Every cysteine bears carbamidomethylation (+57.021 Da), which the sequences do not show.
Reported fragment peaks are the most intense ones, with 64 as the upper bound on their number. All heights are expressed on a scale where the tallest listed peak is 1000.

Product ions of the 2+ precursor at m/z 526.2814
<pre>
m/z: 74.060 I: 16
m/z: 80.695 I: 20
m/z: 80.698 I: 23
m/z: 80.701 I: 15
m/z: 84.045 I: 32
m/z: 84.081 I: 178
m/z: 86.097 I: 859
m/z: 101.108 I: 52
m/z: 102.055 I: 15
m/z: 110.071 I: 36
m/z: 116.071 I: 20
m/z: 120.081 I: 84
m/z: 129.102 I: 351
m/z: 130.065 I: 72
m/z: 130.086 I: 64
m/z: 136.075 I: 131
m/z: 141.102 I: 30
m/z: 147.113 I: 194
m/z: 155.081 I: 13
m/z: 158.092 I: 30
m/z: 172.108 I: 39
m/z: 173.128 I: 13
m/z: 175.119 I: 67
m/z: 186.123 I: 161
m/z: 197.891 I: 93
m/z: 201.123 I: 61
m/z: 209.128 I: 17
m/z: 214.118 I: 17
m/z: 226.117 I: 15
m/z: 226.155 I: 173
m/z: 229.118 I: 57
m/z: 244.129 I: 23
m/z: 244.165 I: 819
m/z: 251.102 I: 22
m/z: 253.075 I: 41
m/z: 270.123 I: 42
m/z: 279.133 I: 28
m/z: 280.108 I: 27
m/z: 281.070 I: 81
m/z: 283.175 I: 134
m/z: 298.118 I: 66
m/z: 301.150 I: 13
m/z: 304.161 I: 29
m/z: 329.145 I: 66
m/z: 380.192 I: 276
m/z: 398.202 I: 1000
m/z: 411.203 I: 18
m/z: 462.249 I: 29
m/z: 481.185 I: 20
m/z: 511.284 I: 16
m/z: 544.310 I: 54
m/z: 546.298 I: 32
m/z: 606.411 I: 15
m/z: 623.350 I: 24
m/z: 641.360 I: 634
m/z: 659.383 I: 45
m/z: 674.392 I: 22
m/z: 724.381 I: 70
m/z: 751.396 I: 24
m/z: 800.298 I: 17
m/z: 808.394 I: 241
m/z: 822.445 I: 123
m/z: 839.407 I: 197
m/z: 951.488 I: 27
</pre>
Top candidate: [-17.0265]-QWIPGKDPK
Chance of being right: 0.99
Alternatives: nothing close
Theoretical neutral mass: 1050.5498 Da | Error: -1.5 ppm | Matched intensity: 72% | Cleavages seen: 5 of 8 | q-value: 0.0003 | Measured neutral mass: 1050.548 Da | Order taken from the database: Q1-W2, G5-D7
Ion assignments: y1 at 147.11; y2 at 244.17; y5 at 544.31; y6 at 641.36; b2 at 298.12; b3 at 411.20; b7 at 808.39; y1-H2O at 129.10; y1-NH3 at 130.09; y2-H2O at 226.16; y6-H2O at 623.35; y8-NH3²⁺ at 462.25; b2-H2O at 280.11; a1 at 84.05; a2 at 270.12; internal-PG at 155.08; internal-GK at 186.12; internal-KD at 244.13; internal-PGK at 283.18; internal-GKD at 301.15; internal-PGKD at 398.20; K-NH3 immonium at 84.08; L/I immonium at 86.10; K immonium at 101.11

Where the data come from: Source species: Schistosoma mansoni. Recorded for this sample: material: esophageal fragment of adult worm; time: adult, 45 days after mouse infection. Proteolysis: trypsin. For these measurements the instrument was Q Exactive HF.